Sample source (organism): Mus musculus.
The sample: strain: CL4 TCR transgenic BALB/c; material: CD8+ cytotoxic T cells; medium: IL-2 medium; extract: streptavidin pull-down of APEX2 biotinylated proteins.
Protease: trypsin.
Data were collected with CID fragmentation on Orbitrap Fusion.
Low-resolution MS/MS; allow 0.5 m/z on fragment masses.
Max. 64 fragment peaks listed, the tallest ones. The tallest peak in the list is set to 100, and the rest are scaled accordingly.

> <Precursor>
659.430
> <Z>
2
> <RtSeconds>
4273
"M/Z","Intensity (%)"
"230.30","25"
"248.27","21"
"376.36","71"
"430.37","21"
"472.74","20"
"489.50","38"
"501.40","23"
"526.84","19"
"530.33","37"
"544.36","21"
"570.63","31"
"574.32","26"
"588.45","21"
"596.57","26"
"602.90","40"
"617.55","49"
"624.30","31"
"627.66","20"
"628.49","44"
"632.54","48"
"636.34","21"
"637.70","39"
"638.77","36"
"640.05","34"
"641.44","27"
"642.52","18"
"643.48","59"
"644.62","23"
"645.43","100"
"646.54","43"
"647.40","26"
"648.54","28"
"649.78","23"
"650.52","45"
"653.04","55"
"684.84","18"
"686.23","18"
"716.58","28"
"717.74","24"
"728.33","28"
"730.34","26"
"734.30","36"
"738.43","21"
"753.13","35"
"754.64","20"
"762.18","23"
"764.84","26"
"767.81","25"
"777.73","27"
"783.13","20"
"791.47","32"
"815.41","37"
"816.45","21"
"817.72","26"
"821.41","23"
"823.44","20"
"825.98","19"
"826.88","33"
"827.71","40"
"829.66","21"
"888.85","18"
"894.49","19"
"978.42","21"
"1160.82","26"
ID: (tmt)-SLASQLIK(tmt) (confidence 99%)
Modified residues: a TMT 6/10/11-plex tag on the N-terminus and a TMT 6/10/11-plex tag on K8 | Intensity explained: 16% | Backbone bonds with an ion: 6 of 7 | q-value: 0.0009 | Source protein: HEAT repeat-containing protein 1 (Heatr1, G3X9B1) | Protein positions: 281-288 | Neutral mass: 1316.845 Da | Order not shown by the fragments: S1-L2
Identified fragments: {"y1 +K(tmt)": 376.36, "y2 +I": 489.50, "y5 +SQL": 817.72, "y6 +A": 888.85, "b2 +(tmt)-SL": 430.37, "b3 +A": 501.40, "b4 +S": 588.45, "b5 +Q": 716.58, "b6 +L": 829.66, "parent-H2O^2": 650.52}